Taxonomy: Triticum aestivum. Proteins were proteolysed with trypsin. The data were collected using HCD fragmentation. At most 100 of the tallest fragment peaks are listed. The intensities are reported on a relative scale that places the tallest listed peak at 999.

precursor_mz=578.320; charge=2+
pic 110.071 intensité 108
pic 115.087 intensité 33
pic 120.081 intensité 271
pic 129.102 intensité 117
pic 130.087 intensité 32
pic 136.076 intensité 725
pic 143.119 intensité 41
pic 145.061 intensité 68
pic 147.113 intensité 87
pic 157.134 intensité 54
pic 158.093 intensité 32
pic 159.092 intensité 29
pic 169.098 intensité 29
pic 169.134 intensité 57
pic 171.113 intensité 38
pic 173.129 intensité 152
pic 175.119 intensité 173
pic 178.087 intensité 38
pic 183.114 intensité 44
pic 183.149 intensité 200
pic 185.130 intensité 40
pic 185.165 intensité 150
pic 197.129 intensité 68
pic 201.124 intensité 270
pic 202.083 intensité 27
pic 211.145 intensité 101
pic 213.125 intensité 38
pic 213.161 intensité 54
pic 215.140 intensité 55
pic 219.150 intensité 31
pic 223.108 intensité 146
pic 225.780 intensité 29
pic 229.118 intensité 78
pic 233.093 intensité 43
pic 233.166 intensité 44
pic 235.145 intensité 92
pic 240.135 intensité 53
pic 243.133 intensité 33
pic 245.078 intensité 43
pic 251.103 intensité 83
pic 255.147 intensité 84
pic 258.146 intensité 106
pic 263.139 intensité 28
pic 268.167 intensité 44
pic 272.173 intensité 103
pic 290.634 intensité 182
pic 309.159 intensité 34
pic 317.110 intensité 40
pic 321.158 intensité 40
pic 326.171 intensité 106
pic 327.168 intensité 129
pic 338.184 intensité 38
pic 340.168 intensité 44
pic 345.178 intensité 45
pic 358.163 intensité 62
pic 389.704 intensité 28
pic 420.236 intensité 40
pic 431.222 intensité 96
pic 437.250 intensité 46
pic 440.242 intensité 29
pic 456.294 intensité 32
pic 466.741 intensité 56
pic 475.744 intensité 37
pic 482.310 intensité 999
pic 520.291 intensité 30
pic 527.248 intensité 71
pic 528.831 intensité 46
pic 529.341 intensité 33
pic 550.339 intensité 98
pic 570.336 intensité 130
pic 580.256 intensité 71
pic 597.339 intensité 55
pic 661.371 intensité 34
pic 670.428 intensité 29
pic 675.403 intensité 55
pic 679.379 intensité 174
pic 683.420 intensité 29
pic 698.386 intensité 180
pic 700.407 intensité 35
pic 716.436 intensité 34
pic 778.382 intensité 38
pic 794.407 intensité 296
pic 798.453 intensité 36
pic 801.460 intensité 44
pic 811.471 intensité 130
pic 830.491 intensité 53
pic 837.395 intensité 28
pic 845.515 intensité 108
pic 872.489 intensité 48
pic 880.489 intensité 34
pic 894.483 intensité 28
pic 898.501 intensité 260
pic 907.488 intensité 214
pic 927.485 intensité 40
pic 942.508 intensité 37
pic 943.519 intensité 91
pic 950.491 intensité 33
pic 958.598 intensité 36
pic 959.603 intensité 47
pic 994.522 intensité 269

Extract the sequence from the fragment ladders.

The precursor's neutral mass is 1154.625 Da, given m/z 578.320 and charge 2+.

Reading from the C-terminal end, the y series starts at water plus a proton (19.018):
y1 175.119: +156.101 = R
y2 272.173: +97.054 = P
y4 482.310: +210.137 = a gap consistent with L/I + P
y5 597.339: +115.029 = D
y6 698.386: +101.047 = T
y7 811.471: +113.085 = L/I
y8 898.501: +87.030 = S
The whole peptide (MH+) lies 257.13 above the last y ion, matching a gap consistent with A + W, or E + K, or R + T

b series (read from the N-terminus; start 1.007, a proton):
b2 145.061: +144.054 = a gap consistent with G + S
b3 258.146: +113.085 = L/I
b4 345.178: +87.032 = S

The steps fix <144.054>LSLTD<210.137>PR, where a mass stands for residues that they leave open. L stands for leucine or isoleucine, which have the same mass.

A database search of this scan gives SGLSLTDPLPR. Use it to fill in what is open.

The gap of 144.054 is SG, calculated 144.053.
The gap of 210.137 is PL, calculated 210.137.
Calculated mass 1154.630 Da; observed 1154.625 Da.

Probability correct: 0.99
Fragment matches: 145.061 b2, 158.093 y1-NH3, 175.119 y1, 240.135 b3-H2O, 255.147 y2-NH3, 258.146 b3, 272.173 y2, 326.171 int. DPL, 327.168 b4-H2O, 345.178 b4, 482.310 y4, 597.339 y5, 698.386 y6, 811.471 y7, 880.489 y8-H2O, 898.501 y8